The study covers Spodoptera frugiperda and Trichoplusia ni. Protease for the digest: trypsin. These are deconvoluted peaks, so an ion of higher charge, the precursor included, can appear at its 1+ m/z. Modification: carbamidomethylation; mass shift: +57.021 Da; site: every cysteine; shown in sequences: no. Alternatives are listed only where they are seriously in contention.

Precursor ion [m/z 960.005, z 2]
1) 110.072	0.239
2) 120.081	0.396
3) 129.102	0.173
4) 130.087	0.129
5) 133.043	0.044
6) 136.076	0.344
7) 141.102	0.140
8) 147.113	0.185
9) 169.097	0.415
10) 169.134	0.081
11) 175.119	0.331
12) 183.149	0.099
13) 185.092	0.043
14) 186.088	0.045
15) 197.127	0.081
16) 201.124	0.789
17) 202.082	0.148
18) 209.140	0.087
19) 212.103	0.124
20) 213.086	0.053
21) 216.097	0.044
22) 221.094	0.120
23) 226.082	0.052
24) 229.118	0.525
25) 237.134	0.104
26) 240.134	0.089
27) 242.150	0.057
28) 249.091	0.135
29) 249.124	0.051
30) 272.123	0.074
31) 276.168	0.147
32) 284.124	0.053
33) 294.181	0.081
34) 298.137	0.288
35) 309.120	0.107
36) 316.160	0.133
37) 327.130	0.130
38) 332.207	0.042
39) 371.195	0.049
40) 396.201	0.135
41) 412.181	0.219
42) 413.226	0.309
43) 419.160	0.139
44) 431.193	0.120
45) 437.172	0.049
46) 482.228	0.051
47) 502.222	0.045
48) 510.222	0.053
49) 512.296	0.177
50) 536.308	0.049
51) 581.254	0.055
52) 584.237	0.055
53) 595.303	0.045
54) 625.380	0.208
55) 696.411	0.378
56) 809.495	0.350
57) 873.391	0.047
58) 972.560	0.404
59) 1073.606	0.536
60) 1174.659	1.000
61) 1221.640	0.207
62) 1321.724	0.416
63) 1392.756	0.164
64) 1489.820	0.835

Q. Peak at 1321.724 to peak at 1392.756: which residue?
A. gap=71.032; residue=alanine (A); residue mass=71.037

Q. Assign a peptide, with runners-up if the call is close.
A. DLSNPAFTTYLALVHTR, 99%

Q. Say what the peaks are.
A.
- 175.119: y1
- 276.168: y2
- 413.226: y3
- 512.296: y4
- 625.380: y5
- 696.411: y6
- 809.495: y7
- 972.560: y8
- 1073.606: y9
- 1174.659: y10
- 1321.724: y11
- 1392.756: y12
- 1489.820: y13
- 229.118: b2
- 396.201: y3-NH3
- 298.137: b3-H2O
- 412.181: b4-H2O
- 510.222: b5-NH3
- 581.254: b6-NH3
- 201.124: a2
- 141.102: int. PA-CO
- 169.097: int. PA
- 202.082: int. SN
- 209.140: int. VH-CO
- 212.103: int. NP
- 237.134: int. VH
- 249.124: int. FT
- 110.072: immonium H
- 120.081: immonium F
- 136.076: immonium Y